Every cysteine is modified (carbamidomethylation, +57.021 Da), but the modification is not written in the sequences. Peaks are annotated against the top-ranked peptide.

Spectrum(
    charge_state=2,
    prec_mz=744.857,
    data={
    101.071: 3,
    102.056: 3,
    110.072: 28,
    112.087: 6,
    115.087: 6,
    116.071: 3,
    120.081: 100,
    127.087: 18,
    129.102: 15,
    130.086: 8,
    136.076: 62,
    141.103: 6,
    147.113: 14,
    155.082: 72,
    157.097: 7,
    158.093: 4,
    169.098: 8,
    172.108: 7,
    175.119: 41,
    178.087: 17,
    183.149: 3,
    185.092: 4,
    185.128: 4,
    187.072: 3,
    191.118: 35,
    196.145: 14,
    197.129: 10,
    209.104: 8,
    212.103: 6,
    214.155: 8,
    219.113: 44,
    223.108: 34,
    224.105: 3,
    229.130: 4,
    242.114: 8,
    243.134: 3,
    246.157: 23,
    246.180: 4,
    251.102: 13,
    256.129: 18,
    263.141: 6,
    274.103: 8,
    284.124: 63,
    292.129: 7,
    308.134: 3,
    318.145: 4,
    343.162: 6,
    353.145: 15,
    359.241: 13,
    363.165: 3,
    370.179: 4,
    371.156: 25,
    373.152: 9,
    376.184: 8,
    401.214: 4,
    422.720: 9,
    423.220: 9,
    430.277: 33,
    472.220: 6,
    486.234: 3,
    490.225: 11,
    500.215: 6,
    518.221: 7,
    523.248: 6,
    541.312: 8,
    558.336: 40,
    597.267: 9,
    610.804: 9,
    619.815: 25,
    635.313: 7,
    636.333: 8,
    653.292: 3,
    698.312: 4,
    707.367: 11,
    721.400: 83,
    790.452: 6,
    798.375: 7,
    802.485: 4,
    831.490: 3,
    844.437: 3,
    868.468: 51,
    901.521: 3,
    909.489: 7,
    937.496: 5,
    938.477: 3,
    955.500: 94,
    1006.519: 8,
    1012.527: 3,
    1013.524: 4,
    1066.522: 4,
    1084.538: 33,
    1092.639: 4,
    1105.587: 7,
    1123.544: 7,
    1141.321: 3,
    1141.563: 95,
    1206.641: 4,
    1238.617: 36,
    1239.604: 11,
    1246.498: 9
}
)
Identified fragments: y1 at 175.12; y2 at 246.16; y3 at 359.24; y4 at 430.28; y5 at 558.34; y6 at 721.40; y7 at 868.47; y8 at 955.50; y9 at 1084.54; y10 at 1141.56; y11 at 1238.62; y11++ at 619.82; b2 at 251.10; y1-NH3 at 158.09; y2-NH3 at 229.13; y5-NH3 at 541.31; y8-H2O at 937.50; y8-NH3 at 938.48; y10-H2O at 1123.54; y11-H2O++ at 610.80; a2 at 223.11; internal PG-CO at 127.09; internal PG at 155.08; internal SP-CO at 157.10; internal SP at 185.09; internal AI at 185.13; internal GE at 187.07; internal SPG-H2O at 224.11; internal SPG at 242.11; internal GES at 274.10; internal PGE at 284.12; internal YQ at 292.13; internal YQA at 363.17; internal SPGE at 371.16; internal PGESF at 518.22; imm. Q at 101.07; imm. E at 102.06; imm. R-NH3 at 112.09; imm. F at 120.08; imm. Y at 136.08
Potential peptides: {"YSPGESFYQAIAR": "99%"}
Calculated mass: 1487.7045 Da
Explained intensity: 68%
Backbone bonds with an ion: 11 of 12
From protein: Sterol 24-C-methyltransferase erg-4 (erg-4, Q9P3R1)
Residues: 103-115
Residues the ladder does not order: Y1-S2

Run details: The sample is from Neurospora crassa. Conditions of this sample: strain: FGSC 2489; genotype: wild type; medium: Vogel's salts, pre-grown on 2% sucrose; treatment: D-galacturonic acid + L-rhamnose; dose: 1 mM each; time: 2 minute. enzyme=trypsin. The experiment used Q Exactive as its mass spectrometer.